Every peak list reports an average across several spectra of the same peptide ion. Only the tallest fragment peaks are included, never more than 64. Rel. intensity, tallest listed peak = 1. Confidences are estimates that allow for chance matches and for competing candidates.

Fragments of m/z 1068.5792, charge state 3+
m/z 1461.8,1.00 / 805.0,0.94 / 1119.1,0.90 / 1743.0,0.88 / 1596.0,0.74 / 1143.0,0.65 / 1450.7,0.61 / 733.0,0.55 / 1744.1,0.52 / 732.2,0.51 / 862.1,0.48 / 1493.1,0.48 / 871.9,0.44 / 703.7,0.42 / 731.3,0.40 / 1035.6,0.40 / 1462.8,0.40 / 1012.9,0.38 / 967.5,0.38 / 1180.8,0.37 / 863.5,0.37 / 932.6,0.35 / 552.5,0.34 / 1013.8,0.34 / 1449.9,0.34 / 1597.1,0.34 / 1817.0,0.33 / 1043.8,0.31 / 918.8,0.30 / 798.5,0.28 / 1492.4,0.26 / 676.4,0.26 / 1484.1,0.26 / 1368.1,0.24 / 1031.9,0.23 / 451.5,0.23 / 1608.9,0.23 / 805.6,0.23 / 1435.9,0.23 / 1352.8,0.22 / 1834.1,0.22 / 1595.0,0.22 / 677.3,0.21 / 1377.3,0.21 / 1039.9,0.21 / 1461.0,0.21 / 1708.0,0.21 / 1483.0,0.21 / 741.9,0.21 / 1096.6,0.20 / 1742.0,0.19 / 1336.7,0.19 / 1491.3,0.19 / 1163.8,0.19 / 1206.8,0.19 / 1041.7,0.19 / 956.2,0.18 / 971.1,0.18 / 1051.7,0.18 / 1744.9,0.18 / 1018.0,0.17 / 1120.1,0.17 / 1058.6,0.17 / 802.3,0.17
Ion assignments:
y11 1461.8
y12++ 805.0
y18++ or b17++ 1119.1
b12 1743.0
b11 1596.0
b12 isotope 1744.1
b12++ 871.9
y11++ 731.3
y11 isotope 1462.8
b15++ 1012.9
y6 967.5
y8 1180.8
y2 552.5
b11 isotope 1597.1
b11++ 798.5
y1 451.5
y12 1608.9
b9-NH3 1352.8
b22++ 1377.3
b10 1483.0
b10++ 741.9
b6 1096.6
y8-NH3 1163.8
b14++ 956.2
Best match: [+304.2054]-LYQMQQN[+0.9840]GTLLFPAINVNDSVTK[+304.2054]
Confidence: 45%
Competing matches: [+304.2054]-LYQMQ[+0.9840]QNGTLLFPAINVNDSVTK[+304.2054], probability 20%; [+304.2054]-LYQ[+0.9840]MQQNGTLLFPAINVNDSVTK[+304.2054], probability 20%; none of these, probability 15%

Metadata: This one is from Arabidopsis thaliana. Acquired with CID fragmentation. Expect fragment mass errors of up to 0.5 m/z.